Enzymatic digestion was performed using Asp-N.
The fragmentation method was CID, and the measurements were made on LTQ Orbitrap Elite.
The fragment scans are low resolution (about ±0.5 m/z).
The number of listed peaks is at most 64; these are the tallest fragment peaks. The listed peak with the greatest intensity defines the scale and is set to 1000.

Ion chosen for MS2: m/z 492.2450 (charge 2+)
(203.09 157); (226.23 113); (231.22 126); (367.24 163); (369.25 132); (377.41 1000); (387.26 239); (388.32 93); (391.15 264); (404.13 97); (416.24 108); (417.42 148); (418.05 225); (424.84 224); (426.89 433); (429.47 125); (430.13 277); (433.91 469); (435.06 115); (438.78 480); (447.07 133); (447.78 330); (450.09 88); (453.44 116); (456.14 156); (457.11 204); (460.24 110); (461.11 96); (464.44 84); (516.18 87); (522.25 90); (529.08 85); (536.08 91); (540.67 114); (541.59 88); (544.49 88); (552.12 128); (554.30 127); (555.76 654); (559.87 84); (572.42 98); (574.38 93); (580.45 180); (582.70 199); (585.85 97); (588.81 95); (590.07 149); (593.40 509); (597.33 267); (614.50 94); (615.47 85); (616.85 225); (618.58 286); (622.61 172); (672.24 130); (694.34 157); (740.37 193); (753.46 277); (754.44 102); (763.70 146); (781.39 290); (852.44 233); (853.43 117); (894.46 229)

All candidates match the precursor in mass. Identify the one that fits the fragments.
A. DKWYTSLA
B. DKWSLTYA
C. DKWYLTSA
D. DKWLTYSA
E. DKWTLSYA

Answer A: DKWYTSLA.

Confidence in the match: 99%
Assignments:
m/z 203.09: y2
m/z 391.15: y4
m/z 554.30: y5
m/z 740.37: y6
m/z 430.13: b3
m/z 593.40: b4
m/z 694.34: b5
m/z 781.39: b6
m/z 894.46: b7
m/z 447.78: b7²⁺
m/z 226.23: b2-H2O